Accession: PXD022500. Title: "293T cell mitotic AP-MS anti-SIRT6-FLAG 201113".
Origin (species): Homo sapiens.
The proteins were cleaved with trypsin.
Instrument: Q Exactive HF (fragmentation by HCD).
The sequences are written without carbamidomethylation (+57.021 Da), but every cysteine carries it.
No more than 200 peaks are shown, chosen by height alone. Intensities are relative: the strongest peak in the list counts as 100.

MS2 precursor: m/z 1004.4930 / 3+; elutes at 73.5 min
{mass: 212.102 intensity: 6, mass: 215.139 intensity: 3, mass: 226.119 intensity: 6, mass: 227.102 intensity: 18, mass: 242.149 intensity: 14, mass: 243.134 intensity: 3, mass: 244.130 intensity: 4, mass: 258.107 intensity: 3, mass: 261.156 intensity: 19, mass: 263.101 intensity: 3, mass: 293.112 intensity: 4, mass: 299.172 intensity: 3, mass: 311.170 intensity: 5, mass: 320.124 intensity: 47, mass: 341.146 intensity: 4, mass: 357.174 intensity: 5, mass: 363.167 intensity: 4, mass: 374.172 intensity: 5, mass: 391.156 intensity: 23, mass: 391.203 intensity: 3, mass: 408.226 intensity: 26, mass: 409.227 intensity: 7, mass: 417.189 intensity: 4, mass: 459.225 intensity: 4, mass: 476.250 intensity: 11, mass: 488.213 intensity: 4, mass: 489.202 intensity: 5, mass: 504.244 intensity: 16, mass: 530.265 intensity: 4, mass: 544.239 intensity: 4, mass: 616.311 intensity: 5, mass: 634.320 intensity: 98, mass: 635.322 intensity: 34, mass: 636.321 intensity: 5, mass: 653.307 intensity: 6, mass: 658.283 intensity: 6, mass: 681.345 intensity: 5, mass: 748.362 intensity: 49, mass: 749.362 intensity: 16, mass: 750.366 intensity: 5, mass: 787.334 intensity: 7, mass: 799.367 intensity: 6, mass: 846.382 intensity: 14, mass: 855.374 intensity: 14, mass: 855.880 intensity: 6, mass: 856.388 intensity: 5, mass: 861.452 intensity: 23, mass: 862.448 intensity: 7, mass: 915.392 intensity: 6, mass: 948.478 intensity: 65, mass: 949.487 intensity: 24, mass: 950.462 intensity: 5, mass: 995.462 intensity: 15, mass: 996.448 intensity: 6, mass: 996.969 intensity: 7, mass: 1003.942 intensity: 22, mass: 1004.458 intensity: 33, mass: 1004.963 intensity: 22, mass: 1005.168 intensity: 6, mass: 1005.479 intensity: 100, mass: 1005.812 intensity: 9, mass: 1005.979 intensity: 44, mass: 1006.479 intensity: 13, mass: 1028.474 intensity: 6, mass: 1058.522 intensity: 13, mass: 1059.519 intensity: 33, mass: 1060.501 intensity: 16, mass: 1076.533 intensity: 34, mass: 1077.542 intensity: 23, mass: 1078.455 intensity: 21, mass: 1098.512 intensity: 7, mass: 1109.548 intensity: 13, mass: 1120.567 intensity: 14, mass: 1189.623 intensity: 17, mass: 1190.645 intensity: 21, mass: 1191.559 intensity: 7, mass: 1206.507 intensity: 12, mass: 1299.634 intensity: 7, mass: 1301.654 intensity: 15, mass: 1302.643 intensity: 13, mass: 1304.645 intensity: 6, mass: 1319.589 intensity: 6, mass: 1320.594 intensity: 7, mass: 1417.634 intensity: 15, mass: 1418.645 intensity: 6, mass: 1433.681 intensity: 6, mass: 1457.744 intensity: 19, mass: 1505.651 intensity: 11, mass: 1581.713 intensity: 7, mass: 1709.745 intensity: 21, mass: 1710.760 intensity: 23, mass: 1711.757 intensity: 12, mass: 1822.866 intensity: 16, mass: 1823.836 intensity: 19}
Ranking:
- GFDALQYQEHLDYEIIQSLNPEFNK	0.90
Modified residues: none
Elemental formula: C137H199N33O44
Error: +7.4 ppm
Backbone bonds with an ion: 13 of 24
Observed mass: 3010.457 Da
Assigned peaks: y2 261.156, y3 408.226, y5 634.320, y6 748.362, y7 861.452, y8 948.478, y9 1076.533, y10 1189.623, b3 320.124, b4 391.156, b5 504.244, b12 1417.634, b14 1709.745, b14^2 855.374, y2-NH3 244.130, y5-H2O 616.311, y9-H2O 1058.522, y9-NH3 1059.519, y9-NH3^2 530.265, a4 363.167, a5 476.250, internal NP 212.102, internal EI-CO 215.139, internal PE 227.102, internal LQ 242.149, internal EI 243.134, internal QE 258.107, internal FD 263.101, internal YE 293.112, internal NPE 341.146, internal PEF 374.172, internal NPEF 488.213, y3 isotope 409.227, y5 isotope 635.322, y5 2nd isotope 636.321, y6 isotope 749.362, y6 2nd isotope 750.366, b14^2 isotope 855.880, b14^2 2nd isotope 856.388, y7 isotope 862.448, y8 isotope 949.487, y9 isotope 1077.542, b12 isotope 1418.645, b14 isotope 1710.760, b14 2nd isotope 1711.757